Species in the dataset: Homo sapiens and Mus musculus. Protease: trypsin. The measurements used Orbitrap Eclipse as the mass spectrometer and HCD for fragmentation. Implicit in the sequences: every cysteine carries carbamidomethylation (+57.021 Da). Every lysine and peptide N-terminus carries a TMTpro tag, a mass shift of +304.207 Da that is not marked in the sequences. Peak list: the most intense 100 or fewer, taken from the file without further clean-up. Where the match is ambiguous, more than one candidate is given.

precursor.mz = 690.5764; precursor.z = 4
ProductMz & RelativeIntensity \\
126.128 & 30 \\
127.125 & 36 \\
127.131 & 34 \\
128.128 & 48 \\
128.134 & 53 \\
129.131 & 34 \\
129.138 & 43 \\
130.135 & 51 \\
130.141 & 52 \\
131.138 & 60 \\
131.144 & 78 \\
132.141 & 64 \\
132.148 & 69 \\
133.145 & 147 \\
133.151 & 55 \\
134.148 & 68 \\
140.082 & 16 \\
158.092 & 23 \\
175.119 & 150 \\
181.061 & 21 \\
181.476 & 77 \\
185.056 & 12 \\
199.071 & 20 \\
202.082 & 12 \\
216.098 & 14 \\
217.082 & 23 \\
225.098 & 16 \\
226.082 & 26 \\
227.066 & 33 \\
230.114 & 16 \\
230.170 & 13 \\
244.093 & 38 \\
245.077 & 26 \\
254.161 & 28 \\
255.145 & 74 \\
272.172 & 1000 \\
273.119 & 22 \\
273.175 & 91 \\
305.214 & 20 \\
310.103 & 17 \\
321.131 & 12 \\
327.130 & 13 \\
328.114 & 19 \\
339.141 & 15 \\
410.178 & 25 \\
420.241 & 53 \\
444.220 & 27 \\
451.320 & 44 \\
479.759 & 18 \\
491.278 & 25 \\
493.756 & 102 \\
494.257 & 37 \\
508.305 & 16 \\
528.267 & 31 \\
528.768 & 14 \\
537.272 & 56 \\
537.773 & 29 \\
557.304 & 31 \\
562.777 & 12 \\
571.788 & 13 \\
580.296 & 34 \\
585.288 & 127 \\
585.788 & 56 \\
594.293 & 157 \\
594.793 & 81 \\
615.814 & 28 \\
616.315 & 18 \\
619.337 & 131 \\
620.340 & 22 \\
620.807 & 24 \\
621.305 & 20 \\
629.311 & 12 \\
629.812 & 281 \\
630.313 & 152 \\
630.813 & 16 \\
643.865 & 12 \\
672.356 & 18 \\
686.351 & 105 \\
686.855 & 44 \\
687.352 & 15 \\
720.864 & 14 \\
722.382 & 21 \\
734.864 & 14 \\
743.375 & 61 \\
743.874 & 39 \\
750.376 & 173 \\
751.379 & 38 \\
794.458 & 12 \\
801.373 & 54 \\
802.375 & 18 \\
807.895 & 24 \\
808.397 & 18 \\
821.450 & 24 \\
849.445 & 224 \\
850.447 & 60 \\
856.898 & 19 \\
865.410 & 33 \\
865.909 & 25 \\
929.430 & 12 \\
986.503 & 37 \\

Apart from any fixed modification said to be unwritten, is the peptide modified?
Modifications to report: none.

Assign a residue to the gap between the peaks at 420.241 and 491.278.
The gap equals 71.037 and corresponds to alanine (A), which has a residue mass of 71.037.

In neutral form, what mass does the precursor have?
2758.276 Da; that is (m/z − 1.00728) times 4.

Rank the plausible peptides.
DAQMVHSNALNEDTQDELGDPR
Probability correct: 0.99

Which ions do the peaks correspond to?
y(2)+ 272.172 | b(9)++ 629.812 | b(5)+ 849.445 | b(4)+ 750.376 | b(8)++ 594.293 | b(9)++ M+1 630.313 | y(1)+ 175.119 | tag reporter 133.145 | b(3)+ 619.337 | b(8)-H2O++ 585.288 | y(6)+ 686.351 | b(6)++ 493.756 | y(2)+ M+1 273.175 | b(8)++ M+1 594.793 | tag reporter 131.144 | y(2)-NH3+ 255.145 | tag reporter 132.148 | tag reporter 134.148 | tag reporter 132.141 | b(11)++ 743.375 | tag reporter 131.138 | b(5)+ M+1 850.447 | b(8)-H2O++ M+1 585.788 | b(7)++ 537.272 | tag reporter 133.151 | y(7)+ 801.373 | b(1)+ 420.241 | tag reporter 128.134 | tag reporter 130.141 | tag reporter 130.135 | tag reporter 128.128 | tag reporter 129.138 | b(11)++ M+1 743.874 | int. NE 244.093 | b(4)+ M+1 751.379 | b(6)+ 986.503 | b(6)++ M+1 494.257 | tag reporter 127.125 | tag reporter 127.131 | tag reporter 129.131 | int. ED-H2O 227.066 | b(13)++ 865.410 | y(5)+ 557.304 | b(7)-H2O++ 528.267 | tag reporter 126.128 | b(7)++ M+1 537.773 | y(2)-H2O+ 254.161 | y(4)+ 444.220 | int. NE-H2O 226.082 | int. ED 245.077 | int. HSNA 410.178 | b(2)+ 491.278 | b(13)++ M+1 865.909 | b(12)++ 807.895 | a(5)+ 821.450 | b(9)-H2O++ 620.807 | int. DT 217.082 | y(1)-NH3+ 158.092 | int. SNA 273.119 | b(3)+ M+1 620.340 | a(4)+ 722.382 | int. DT-H2O 199.071 | tag ion 305.214 | b(9)-H2O++ M+1 621.305 | b(13)-NH3++ 856.898 | b(12)++ M+1 808.397 | y(7)+ M+1 802.375 | b(9)++ M+2 630.813 | int. HS 225.098 | int. TQ 230.114 | int. HSN 339.141 | y(6)+ M+1 687.352 | int. NE-CO 216.098 | b(7)-H2O++ M+1 528.768 | b(11)-NH3++ 734.864 | int. SN 202.082 | y(8)+ 929.430 | int. HSN-H2O 321.131

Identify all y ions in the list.
y1, y2, y4, y5, y6, y7 and y8.

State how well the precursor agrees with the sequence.
Theoretical m/z = 690.5770, thus error = -0.9 ppm.